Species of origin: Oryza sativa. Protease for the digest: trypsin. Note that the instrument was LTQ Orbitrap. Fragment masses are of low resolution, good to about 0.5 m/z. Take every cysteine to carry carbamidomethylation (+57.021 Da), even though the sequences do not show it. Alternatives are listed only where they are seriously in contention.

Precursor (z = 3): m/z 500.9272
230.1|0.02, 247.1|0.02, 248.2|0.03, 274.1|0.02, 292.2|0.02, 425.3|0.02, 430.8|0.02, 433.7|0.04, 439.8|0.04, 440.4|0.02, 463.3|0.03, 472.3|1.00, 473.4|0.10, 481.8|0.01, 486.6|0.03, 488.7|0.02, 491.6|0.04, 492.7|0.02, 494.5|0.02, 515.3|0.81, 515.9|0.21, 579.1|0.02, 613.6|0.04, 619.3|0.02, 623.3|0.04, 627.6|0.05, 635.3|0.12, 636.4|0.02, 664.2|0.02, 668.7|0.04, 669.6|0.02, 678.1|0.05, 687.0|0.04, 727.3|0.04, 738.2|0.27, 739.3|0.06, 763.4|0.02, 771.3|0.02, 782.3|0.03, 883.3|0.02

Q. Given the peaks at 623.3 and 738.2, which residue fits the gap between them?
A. The spacing comes out at 114.9. That corresponds to aspartate (D), residue mass 115.0.

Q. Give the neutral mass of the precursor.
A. 1499.760 Da, which is the difference m/z − 1.00728 multiplied by 3.

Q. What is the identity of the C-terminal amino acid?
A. The residue is lysine (K).

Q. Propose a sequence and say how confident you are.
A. LRSDYKDEFVTK [99%]

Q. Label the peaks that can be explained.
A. y(2) +TK 248.2 | y(5) +EFV 623.3 | y(6) +D 738.2 | y(7)++ +K 433.7 | y(8)++ +Y 515.3 | b(4) 472.3 | b(5) +Y 635.3 | b(6) +K 763.4 | b(7)++ +D 439.8 | b(4) isotope 473.4 | b(5) isotope 636.4 | y(6) isotope 739.3